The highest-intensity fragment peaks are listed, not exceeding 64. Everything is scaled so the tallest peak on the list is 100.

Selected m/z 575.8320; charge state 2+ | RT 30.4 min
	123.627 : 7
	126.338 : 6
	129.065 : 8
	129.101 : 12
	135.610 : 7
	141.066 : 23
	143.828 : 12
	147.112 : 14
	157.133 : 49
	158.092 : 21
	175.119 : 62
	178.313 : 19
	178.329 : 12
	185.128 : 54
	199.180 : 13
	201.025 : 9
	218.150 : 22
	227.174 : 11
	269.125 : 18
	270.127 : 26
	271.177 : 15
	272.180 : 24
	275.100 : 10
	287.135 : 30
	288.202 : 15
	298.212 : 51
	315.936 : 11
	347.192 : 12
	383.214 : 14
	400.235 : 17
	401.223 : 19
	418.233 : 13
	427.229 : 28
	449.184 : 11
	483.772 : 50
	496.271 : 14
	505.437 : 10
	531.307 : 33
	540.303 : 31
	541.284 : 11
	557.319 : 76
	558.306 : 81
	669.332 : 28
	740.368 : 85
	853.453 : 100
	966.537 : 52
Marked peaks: y1-H2O at 129.101, y1 at 147.112, a2 at 157.133, b2 at 185.128, internal LI-CO at 199.180, internal LI at 227.174, b3 at 298.212, y3 at 347.192, y4 at 418.233, y8^2+ at 427.229, y9^2+ at 483.772, y10-H2O^2+ at 531.307, y6 at 669.332, y7 at 740.368, y8 at 853.453, y9 at 966.537
Potential peptides:
1) ALILANHAAEK [confident]
Elemental formula: C51H87N15O15; Theoretical neutral mass: 1149.6506 Da; Error: -1.0 ppm; Backbone bonds with an ion: 7 of 10; Measured neutral mass: 1149.649 Da

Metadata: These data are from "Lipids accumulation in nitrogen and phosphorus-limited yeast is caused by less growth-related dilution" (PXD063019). Species in the dataset: Yarrowia lipolytica and Rhodotorula toruloides. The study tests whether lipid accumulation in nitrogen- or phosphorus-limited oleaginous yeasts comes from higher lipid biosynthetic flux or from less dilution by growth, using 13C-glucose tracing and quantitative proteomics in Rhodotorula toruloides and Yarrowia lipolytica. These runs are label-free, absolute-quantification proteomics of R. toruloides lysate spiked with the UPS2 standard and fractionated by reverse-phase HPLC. The sample: strain: IFO0880; material: cells; method: label-free data-dependent acquisition, Orbitrap Fusion Lumos. The proteins had been digested by trypsin. MS2 fragmentation method: HCD.